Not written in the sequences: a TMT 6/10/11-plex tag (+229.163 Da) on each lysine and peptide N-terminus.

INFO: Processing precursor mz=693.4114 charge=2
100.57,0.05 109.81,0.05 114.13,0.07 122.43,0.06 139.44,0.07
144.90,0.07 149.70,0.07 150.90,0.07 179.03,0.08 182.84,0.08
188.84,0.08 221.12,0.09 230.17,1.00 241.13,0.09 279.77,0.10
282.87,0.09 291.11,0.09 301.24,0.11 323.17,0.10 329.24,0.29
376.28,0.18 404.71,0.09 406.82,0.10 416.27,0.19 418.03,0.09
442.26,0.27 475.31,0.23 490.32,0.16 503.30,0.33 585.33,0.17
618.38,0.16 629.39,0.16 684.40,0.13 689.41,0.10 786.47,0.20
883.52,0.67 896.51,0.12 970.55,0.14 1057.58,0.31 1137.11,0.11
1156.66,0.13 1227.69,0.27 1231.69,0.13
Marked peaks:
376.28  y1+ +K
490.32  y2+ +N
618.38  y3+ +Q
689.41  y4+ +A
786.47  y5+ +P
883.52  y6+ +P
442.26  y6++
970.55  y7+ +S
1057.58  y8+ +S
329.24  b1+ +V
416.27  b2+ +S
503.30  b3+ +S
896.51  b7+
301.24  a1+
475.31  a3+
230.17  intact tag
ID: VSSPPAQNK
Assignment confidence: 99%
Not ruled out: none in contention
Calculated monoisotopic mass: 1384.8080 Da | Mass error: +0.2 ppm | Backbone bonds with an ion: 8 of 8 | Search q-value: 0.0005 | Observed mass: 1384.808 Da

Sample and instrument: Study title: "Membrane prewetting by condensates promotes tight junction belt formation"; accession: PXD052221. Source species: Canis lupus familiaris. Conditions of this sample: strain: MDCK-II. The protease here was trypsin. The mass spectrometer was Orbitrap Fusion Lumos.